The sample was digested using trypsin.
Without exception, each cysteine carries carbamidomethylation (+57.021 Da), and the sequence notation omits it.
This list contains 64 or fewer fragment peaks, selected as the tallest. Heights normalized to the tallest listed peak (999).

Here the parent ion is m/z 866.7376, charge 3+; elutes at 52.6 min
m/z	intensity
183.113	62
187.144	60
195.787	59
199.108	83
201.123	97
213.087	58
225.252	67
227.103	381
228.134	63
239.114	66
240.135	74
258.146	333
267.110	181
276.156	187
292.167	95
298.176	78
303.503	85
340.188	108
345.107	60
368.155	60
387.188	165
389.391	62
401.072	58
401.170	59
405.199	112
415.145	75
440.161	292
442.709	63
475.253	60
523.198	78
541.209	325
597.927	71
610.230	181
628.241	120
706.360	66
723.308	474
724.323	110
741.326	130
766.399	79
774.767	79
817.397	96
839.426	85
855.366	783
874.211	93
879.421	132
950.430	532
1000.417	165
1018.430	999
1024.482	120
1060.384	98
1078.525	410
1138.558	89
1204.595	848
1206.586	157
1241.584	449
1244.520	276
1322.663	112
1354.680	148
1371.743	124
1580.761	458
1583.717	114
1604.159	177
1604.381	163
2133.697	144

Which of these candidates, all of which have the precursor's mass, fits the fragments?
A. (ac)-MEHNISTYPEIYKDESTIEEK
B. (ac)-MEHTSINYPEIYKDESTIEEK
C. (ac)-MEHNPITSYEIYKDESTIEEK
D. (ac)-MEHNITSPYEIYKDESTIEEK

Answer: B ((ac)-MEHTSINYPEIYKDESTIEEK). How many b and y ions does each candidate match? 12 for A, 15 for B, 9 for C and 10 for D.

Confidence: 99%
Fragment assignments: 1018.430 is b8; 855.366 is b7; 950.430 is y8; 723.308 is b6-H2O; 1580.761 is y13; 1241.584 is y10; 1078.525 is y9; 227.103 is int(PE); 258.146 is y2-H2O; 541.209 is b4; 440.161 is b3; 1244.520 is b10; 276.156 is y2; 267.110 is int(EH); 610.230 is b5-H2O; 387.188 is y3-H2O; 1000.417 is b8-H2O; 1354.680 is y11; 741.326 is b6; 628.241 is b5; 405.199 is y3; 340.188 is int(PEI); 201.123 is int(SI); 817.397 is y7-H2O; 292.167 is int(YK); 199.108 is int(PE-CO); 523.198 is b4-H2O; 239.114 is int(HT); 706.360 is y6; 228.134 is int(IN); 183.113 is int(SI-H2O); 368.155 is int(EHT)